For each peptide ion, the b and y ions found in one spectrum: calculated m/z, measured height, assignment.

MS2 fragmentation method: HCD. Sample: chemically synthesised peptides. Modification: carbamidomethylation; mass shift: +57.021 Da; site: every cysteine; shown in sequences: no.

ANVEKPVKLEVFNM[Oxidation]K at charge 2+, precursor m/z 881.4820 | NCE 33
147.113 5 y1
186.087 100 b2
285.156 66 b3
294.148 20 y2
408.191 15 y3
414.198 33 b4
542.293 4 b5
555.260 16 y4
604.356 1 b11++
610.839 5 y10++
639.346 4 b6
654.328 11 y5
674.886 15 y11++
677.890 2 b12++
734.912 7 b13++
738.414 8 b7
739.408 7 y12++
783.371 7 y6
788.942 7 y13++
808.429 2 b14++
845.963 2 y14++
866.509 3 b8
896.455 9 y7
979.594 7 b9
1024.550 7 y8
1108.636 10 b10
1123.618 2 y9
1207.704 13 b11
1220.671 56 y10
1348.766 5 y11
1354.773 10 b12
1468.816 7 b13
1477.808 4 y12

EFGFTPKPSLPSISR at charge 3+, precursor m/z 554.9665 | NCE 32
175.119 6 y1
262.151 3 y2
277.118 5 b2
280.164 66 y5++
334.140 2 b3
375.235 9 y3
428.748 8 y8++
462.267 34 y4
492.795 10 y9++
541.322 18 y10++
559.320 100 y5
591.846 19 y11++
665.380 2 y12++
672.404 4 y6
693.891 33 y13++
759.436 6 y7
767.425 6 y14++
856.489 52 y8
984.584 2 y9
991.488 1 b9
1081.636 7 y10
1104.572 2 b10

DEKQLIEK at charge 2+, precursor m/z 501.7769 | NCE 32
147.113 100 y1
245.077 28 b2
276.155 80 y2
373.172 17 b3
379.742 48 y6++
389.239 38 y3
444.263 55 y7++
501.230 41 b4
614.314 58 b5
630.382 80 y5
727.398 20 b6
758.477 74 y6
856.441 5 b7
887.520 4 y7

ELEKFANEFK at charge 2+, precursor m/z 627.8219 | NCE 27
147.113 44 y1
243.134 39 b2
294.181 100 y2
372.177 16 b3
423.224 8 y3
442.237 24 y7++
481.235 3 b8++
500.271 6 b4
506.759 42 y8++
537.267 19 y4
563.301 40 y9++
608.304 54 y5
647.340 12 b5
718.377 6 b6
755.372 84 y6
832.420 4 b7
883.467 42 y7
961.463 22 b8
1012.510 40 y8
1108.531 10 b9
1125.594 1 y9

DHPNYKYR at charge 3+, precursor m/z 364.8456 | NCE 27
175.119 26 y1
253.093 69 b2
338.182 62 y2
372.195 11 y5++
420.722 100 y6++
464.189 12 b4
466.277 24 y3
629.341 22 y4
743.383 33 y5